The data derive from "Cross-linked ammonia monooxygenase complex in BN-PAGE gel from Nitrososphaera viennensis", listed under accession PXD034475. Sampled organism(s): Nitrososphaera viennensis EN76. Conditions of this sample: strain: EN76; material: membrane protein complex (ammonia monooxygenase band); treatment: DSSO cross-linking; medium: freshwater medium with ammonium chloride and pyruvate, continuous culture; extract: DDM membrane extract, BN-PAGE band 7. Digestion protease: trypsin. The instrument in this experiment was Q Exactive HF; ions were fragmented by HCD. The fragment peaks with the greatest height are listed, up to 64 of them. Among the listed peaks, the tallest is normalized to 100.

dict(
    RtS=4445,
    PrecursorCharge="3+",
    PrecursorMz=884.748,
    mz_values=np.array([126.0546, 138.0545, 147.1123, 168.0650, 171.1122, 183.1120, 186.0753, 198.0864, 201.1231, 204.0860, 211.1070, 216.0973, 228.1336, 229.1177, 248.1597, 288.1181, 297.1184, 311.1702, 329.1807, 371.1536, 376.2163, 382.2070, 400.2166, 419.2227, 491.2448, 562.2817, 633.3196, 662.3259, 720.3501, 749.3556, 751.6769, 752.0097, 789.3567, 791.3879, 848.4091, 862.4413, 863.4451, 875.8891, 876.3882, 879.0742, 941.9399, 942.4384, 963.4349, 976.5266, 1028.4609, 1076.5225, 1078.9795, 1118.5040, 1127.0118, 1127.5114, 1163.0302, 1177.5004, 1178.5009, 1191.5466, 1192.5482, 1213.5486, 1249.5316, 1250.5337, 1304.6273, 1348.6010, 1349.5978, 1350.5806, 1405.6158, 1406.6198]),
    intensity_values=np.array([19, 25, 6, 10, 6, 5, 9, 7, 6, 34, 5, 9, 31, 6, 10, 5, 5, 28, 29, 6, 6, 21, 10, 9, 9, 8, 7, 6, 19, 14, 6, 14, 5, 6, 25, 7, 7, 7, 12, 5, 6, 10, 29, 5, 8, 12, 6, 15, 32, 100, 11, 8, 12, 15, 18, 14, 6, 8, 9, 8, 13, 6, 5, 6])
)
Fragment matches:
  147.1123 y1
  198.0864 internal GAS-H2O
  211.1070 b2-NH3
  216.0973 internal GAS
  228.1336 b2
  248.1597 y2
  311.1702 b3-H2O
  329.1807 b3
  371.1536 internal PTGD
  376.2163 y3
  382.2070 b4-H2O
  400.2166 b4
  491.2448 y4
  562.2817 y5
  633.3196 y6
  720.3501 y7
  791.3879 y8
  848.4091 y9
  879.0742 p-NH3^3+
  941.9399 y19^2+
  942.4384 y19^2+ 13C
  1118.5040 y23-NH3^2+
  1127.0118 y23^2+
  1349.5978 b14
Plausible peptides: {"INTAPTGDGVNDAVIDLNGASAADQTK, carrying an aluminium ion in place of three protons (+23.958 Da) at an undetermined site": "probable, 90%"}
Protein: Uncharacterized protein (NVIE_016740, A0A060HS03) | Protein's organism: Nitrososphaera viennensis